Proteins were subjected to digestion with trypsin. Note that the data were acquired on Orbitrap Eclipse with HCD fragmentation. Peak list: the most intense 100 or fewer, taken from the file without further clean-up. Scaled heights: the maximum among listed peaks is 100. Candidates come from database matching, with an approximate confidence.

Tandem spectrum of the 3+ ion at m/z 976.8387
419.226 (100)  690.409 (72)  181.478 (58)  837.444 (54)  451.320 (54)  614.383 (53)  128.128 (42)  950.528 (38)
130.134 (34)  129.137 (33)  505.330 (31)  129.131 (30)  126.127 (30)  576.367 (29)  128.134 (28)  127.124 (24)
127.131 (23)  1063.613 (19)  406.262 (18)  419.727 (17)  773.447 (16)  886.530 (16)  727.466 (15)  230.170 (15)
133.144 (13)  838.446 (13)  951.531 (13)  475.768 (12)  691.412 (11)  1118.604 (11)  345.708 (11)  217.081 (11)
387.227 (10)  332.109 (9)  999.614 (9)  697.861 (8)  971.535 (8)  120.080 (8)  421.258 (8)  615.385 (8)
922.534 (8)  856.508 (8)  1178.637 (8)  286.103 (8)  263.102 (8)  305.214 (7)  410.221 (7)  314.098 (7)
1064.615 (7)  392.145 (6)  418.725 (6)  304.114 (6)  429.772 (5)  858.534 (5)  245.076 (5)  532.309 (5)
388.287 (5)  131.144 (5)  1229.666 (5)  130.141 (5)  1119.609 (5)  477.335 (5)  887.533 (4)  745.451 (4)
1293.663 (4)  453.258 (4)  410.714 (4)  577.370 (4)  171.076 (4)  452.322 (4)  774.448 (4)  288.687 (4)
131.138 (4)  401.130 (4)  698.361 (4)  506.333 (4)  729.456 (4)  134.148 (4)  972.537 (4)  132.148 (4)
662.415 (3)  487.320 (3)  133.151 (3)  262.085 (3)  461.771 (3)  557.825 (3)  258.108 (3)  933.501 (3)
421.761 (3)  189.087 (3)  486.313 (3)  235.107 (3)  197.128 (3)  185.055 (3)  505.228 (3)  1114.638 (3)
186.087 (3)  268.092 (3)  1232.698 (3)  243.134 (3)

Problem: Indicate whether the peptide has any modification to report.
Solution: Yes, it has a TMTpro tag on the N-terminus, oxidation on M5 and a TMTpro tag on K20.

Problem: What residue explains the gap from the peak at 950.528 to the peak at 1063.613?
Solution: The difference is 113.085, which corresponds to leucine or isoleucine (L/I), residue mass 113.084.

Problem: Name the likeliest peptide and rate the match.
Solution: (+304.21)-TVANM(+15.99)LIDDTSSEIFDELYK(+304.21)
Confidence in the match: 0.99
Other contenders: none

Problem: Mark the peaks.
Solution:
  120.080 F immonium
  126.127 reporter ion
  127.124 reporter ion
  127.131 reporter ion
  128.128 reporter ion
  128.134 reporter ion
  129.131 reporter ion
  129.137 reporter ion
  130.134 reporter ion
  130.141 reporter ion
  131.138 reporter ion
  131.144 reporter ion
  132.148 reporter ion
  133.144 reporter ion
  133.151 reporter ion
  134.148 reporter ion
  171.076 int. TS-H2O
  186.087 int. AN
  189.087 int. TS
  217.081 int. DT
  235.107 int. FD-CO
  243.134 int. EI
  245.076 int. DE
  262.085 int. NM(+15.99)
  263.102 int. FD
  286.103 int. DTS-H2O
  304.114 int. DTS
  305.214 intact tag
  314.098 int. DDT-H2O
  332.109 int. DDT
  392.145 int. FDE
  406.262 b1
  451.320 y1
  452.322 y1+i
  477.335 a2
  487.320 b2-H2O
  505.228 int. EIFD
  505.330 b2
  506.333 b2+i
  576.367 b3
  577.370 b3+i
  614.383 y2
  615.385 y2+i
  662.415 a4
  690.409 b4
  691.412 b4+i
  727.466 y3
  773.447 b5-CH4SO
  774.448 b5-CH4SO+i
  837.444 b5
  838.446 b5+i
  856.508 y4
  886.530 b6-CH4SO
  887.533 b6-CH4SO+i
  922.534 a6
  933.501 b6-NH3
  950.528 b6
  951.531 b6+i
  971.535 y5
  972.537 y5+i
  999.614 b7-CH4SO
  1063.613 b7
  1064.615 b7+i
  1114.638 b8-CH4SO
  1118.604 y6
  1119.609 y6+i
  1178.637 b8
  1229.666 b9-CH4SO
  1293.663 b9